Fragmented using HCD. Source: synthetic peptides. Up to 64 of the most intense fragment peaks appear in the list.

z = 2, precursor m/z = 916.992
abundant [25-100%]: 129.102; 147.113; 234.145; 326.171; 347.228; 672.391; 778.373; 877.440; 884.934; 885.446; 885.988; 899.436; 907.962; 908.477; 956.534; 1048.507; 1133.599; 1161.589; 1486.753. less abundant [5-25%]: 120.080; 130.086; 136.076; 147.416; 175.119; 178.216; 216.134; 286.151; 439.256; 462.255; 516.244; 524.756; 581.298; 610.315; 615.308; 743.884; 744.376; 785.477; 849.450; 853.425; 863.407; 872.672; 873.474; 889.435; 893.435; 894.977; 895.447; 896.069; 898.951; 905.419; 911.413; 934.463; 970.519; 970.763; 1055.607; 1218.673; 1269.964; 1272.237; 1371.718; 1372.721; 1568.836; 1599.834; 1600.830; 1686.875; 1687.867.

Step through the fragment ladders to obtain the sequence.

Converting the precursor at m/z 916.992 (2+) to neutral mass gives 1831.969 Da.

Series: y; read from: C-terminus; start: water plus a proton (19.018):
y1 147.113: +128.095 = K
y2 234.145: +87.032 = S
y3 347.228: +113.083 = L/I
y4 462.255: +115.027 = D
y6 672.391: +210.136 = maybe L/I + P; order not shown
y7 785.477: +113.086 = L/I
y9 956.534: +171.057 = maybe G + N; order not shown
y10 1055.607: +99.073 = V
y11 1218.673: +163.066 = Y
Gap from the last y ion to MH+: 614.30 = unidentified residues

The b series is read from the N-terminus and starts from a proton (1.007):
b2 286.151: +285.144 = maybe E + R, or V + W; order not shown
b4 516.244: +230.093 = maybe E + T, or M + V; order not shown
b5 615.308: +99.064 = V
b6 778.373: +163.065 = Y
b7 877.440: +99.067 = V
b8 934.463: +57.023 = G
b9 1048.507: +114.044 = N
b10 1161.589: +113.082 = L/I
b12 1371.718: +210.129 = maybe L/I + P; order not shown
b13 1486.753: +115.035 = D
b14 1599.834: +113.081 = L/I
b15 1686.875: +87.041 = S
Taking water and the last b ion from MH+ leaves 128.09 = K

Together the steps give (285.144 Da)(230.093 Da)VYVGNL(210.129 Da)DLSK, with each open stretch written as its mass. L stands for leucine or isoleucine, which have the same mass.

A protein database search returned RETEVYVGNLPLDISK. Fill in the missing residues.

285.144 Da is RE, whose residues add up to 285.144.
230.093 Da is TE, whose residues add up to 230.090.
210.129 Da is PL, whose residues add up to 210.137.
Calculated mass 1831.968 Da; observed 1831.969 Da.

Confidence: 0.99
Fragment ions: {"y1-H2O": 129.10, "y1-NH3": 130.09, "imm(Y)": 136.08, "y1": 147.11, "y2-H2O": 216.13, "y2": 234.15, "b2": 286.15, "int. PLD": 326.17, "y3": 347.23, "int. LPLD": 439.26, "y4": 462.26, "b4": 516.24, "b9(2+)": 524.76, "b10(2+)": 581.30, "b5": 615.31, "y6": 672.39, "b13(2+)": 743.88, "b6": 778.37, "y7": 785.48, "a7": 849.45, "b7": 877.44, "parent-NH3(2+)": 908.48, "b8": 934.46, "y9": 956.53, "b9": 1048.51, "y10": 1055.61, "a10": 1133.60, "b10": 1161.59, "y11": 1218.67, "b12": 1371.72, "b12 isotope": 1372.72, "b13": 1486.75, "b14": 1599.83, "b14 isotope": 1600.83, "b15": 1686.88, "b15 isotope": 1687.87}